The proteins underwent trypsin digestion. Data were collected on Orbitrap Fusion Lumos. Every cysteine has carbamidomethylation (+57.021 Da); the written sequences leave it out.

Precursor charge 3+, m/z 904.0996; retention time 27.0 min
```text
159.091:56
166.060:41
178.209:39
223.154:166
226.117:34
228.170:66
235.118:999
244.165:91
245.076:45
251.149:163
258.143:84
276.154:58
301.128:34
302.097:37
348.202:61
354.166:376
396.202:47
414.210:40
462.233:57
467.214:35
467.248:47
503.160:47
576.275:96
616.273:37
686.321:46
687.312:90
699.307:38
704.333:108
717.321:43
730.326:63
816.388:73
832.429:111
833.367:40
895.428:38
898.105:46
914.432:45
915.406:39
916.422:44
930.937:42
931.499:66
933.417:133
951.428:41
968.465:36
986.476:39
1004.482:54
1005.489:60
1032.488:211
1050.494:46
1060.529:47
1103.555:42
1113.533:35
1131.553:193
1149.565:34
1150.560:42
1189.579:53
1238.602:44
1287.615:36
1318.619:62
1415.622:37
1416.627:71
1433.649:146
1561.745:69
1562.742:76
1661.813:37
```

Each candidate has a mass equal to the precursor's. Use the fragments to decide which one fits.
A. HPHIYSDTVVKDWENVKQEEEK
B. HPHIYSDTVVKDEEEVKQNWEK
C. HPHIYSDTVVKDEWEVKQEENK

Answer B: HPHIYSDTVVKDEEEVKQNWEK. Matches among the b and y ions: 11 for A, 18 for B and 12 for C.

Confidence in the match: 99%
Peak labels: 276.154 y2, 462.233 y3, 576.275 y4, 704.333 y5, 832.429 y6, 931.499 y7, 1060.529 y8, 1189.579 y9, 1318.619 y10, 1433.649 y11, 717.321 y11^2, 1561.745 y12, 1113.533 y18^2, 1238.602 y20^2, 235.118 b2, 951.428 b8, 1050.494 b9, 1149.565 b10, 258.143 y2-H2O, 686.321 y5-H2O, 687.312 y5-NH3, 1416.627 y11-NH3, 354.166 b3-H2O, 467.248 b4-H2O, 933.417 b8-H2O, 467.214 b8-H2O^2, 1032.488 b9-H2O, 1131.553 b10-H2O, 930.937 b16-H2O^2, 898.105 precursor-H2O^3, 223.154 int(HI-CO), 228.170 int(VK), 245.076 int(DE), 251.149 int(HI), 301.128 int(NW), 348.202 int(PHI), 414.210 int(HIY), 503.160 int(DEEE), 159.091 imm(W), 1150.560 b10 iso1, 1562.742 y12 iso1